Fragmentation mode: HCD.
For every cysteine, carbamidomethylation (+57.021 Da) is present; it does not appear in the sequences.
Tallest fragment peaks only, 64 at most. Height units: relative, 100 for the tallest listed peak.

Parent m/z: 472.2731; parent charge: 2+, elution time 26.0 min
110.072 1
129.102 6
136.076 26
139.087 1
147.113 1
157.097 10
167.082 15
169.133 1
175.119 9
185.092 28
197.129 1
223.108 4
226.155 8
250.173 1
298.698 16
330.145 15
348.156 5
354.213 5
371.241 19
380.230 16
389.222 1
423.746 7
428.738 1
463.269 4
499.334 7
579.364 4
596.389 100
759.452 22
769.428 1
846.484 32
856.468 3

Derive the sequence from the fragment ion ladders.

Charge 2+ and m/z 472.2731 put the neutral mass of the precursor at 942.532 Da.

y ions read from the C-terminal end; the starting point is water plus a proton (19.018):
y1 175.119: +156.101 = R
y3 371.241: +196.122 = a mass that would fit P + V
y4 499.334: +128.093 = K
y5 596.389: +97.055 = P
y6 759.452: +163.063 = Y
y7 846.484: +87.032 = S
Whole peptide (MH+) minus the last y ion: 97.05 = P

b ladder from the N-terminus, baseline proton = 1.007:
b2 185.092: +184.085 = a mass that would fit P + S
b3 348.156: +163.064 = Y
b? 769.428: +421.272 = an unread stretch
Final b -> MH+ less water: 156.10 = R

Together the steps give PSYPK{196.122}R, with each open stretch written as its mass.

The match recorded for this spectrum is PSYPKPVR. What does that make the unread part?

PV weighs 196.121, for the gap of 196.122.
Peptide mass: 942.529 Da (calculated).

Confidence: near certain, 99%
Labelled peaks: y5 at 596.389 | y7 at 846.484 | b2 at 185.092 | imm Y at 136.076 | y6 at 759.452 | y3 at 371.241 | y5²⁺ at 298.698 | y6²⁺ at 380.230 | b3-H2O at 330.145 | b2-H2O at 167.082 | a2 at 157.097 | y1 at 175.119 | internal-PK at 226.155 | y7²⁺ at 423.746 | y4 at 499.334 | y3-NH3 at 354.213 | b3 at 348.156 | y5-NH3 at 579.364 | prec-H2O²⁺ at 463.269 | internal-PV at 197.129 | internal-PV-CO at 169.133 | y4²⁺ at 250.173 | b7 at 769.428